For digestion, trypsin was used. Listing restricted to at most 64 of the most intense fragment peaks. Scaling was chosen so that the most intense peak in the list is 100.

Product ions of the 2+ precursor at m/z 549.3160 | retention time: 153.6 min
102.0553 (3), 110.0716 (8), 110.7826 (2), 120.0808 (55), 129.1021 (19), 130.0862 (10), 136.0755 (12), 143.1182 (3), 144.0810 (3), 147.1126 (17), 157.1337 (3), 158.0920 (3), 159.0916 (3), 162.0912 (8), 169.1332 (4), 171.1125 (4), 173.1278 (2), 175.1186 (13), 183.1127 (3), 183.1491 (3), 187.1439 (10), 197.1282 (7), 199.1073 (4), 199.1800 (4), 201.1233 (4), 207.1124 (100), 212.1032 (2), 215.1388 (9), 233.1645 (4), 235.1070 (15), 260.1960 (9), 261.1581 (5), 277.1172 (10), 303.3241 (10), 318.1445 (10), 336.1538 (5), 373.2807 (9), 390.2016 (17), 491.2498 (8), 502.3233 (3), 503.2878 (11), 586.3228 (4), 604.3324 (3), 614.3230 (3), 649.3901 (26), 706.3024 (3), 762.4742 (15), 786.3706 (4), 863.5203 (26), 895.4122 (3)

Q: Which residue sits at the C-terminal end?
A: Lysine, symbol K.

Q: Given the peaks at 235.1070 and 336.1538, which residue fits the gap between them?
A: The interval measures 101.0468 and matches threonine (T), residue mass 101.0477.

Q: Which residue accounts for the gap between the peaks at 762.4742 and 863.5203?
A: For a gap of 101.0461, the match is threonine (T), with residue mass 101.0477.

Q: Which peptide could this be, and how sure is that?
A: {"SFTLFELLK": "confident"}

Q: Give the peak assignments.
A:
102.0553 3 immonium E
110.0716 8 ?
110.7826 2 ?
120.0808 55 immonium F
129.1021 19 y1-H2O
130.0862 10 y1-NH3
136.0755 12 ?
143.1182 3 ?
144.0810 3 ?
147.1126 17 y1
157.1337 3 ?
158.0920 3 ?
159.0916 3 ?
162.0912 8 ?
169.1332 4 ?
171.1125 4 ?
173.1278 2 ?
175.1186 13 ?
183.1127 3 ?
183.1491 3 ?
187.1439 10 internal TL-CO
197.1282 7 internal TL-H2O
199.1073 4 ?
199.1800 4 ?
201.1233 4 ?
207.1124 100 a2
212.1032 2 ?
215.1388 9 internal TL
233.1645 4 internal LF-CO
235.1070 15 b2
260.1960 9 y2
261.1581 5 internal LF
277.1172 10 internal FE
303.3241 10 ?
318.1445 10 b3-H2O
336.1538 5 b3
373.2807 9 y3
390.2016 17 internal LFE
491.2498 8 internal TLFE
502.3233 3 y4
503.2878 11 internal LFEL
586.3228 4 ?
604.3324 3 ?
614.3230 3 ?
649.3901 26 y5
706.3024 3 ?
762.4742 15 y6
786.3706 4 ?
863.5203 26 y7
895.4122 3 ?

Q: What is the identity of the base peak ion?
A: The ion observed at m/z 207.1124 is a2. It represents the first 2 residues (SF), charge 1+, minus CO.

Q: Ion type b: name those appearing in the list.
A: b2 and b3.

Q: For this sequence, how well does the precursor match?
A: The expected m/z is 549.3157, making the error +0.5 ppm.